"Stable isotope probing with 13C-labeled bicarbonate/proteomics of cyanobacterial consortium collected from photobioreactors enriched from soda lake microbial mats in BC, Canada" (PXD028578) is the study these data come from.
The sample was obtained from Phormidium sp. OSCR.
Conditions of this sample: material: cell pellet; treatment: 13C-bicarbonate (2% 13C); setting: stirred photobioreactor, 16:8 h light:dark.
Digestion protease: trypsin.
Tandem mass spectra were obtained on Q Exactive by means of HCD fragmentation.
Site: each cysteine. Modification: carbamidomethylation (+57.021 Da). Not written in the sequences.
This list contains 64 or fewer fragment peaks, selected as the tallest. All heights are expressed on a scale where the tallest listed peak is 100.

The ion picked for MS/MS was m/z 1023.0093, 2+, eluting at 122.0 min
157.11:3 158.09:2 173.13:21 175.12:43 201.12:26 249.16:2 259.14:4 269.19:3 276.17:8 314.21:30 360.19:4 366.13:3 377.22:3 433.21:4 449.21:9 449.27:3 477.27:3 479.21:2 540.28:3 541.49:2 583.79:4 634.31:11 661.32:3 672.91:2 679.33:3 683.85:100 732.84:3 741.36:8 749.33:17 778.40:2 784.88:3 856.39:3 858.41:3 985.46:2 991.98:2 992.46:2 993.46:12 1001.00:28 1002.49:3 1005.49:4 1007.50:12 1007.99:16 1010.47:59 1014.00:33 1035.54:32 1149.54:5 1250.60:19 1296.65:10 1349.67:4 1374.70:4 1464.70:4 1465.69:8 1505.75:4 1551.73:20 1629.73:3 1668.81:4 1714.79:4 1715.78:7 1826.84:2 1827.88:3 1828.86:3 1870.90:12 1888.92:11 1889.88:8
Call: SLLYSDITRPGGNMYTTR
Probability: 0.99
PTMs: none | Monoisotopic mass: 2044.0048 Da | Mass error: -0.4 ppm | Intensity explained: 56% | Residues the ladder does not order: S1-L2, I7-N13
Ions assigned: 157.11 (y(1)-18) | 158.09 (y(1)-17) | 173.13 (a(2)) | 175.12 (y(1)) | 201.12 (b(2)) | 259.14 (y(2)-17) | 276.17 (y(2)) | 314.21 (b(3)) | 360.19 (y(3)-17) | 366.13 (internal YSD) | 377.22 (y(3)) | 449.27 (a(4)) | 477.27 (b(4)) | 479.21 (internal LYSD) | 540.28 (y(4)) | 661.32 (b(6)-18) | 679.33 (b(6)) | 683.85 (y(12)(2+)) | 732.84 (y(13)-17(2+)) | 741.36 (y(13)(2+)) | 784.88 (y(14)(2+)) | 1014.00 (p-18(2+)) | 1349.67 (y(12)-17) | 1374.70 (b(13)) | 1464.70 (y(13)-17) | 1505.75 (b(14)) | 1551.73 (y(14)-17) | 1668.81 (b(15)) | 1714.79 (y(15)-17) | 1715.78 (y(15)-17 iso1) | 1827.88 (y(16)-17) | 1870.90 (b(17))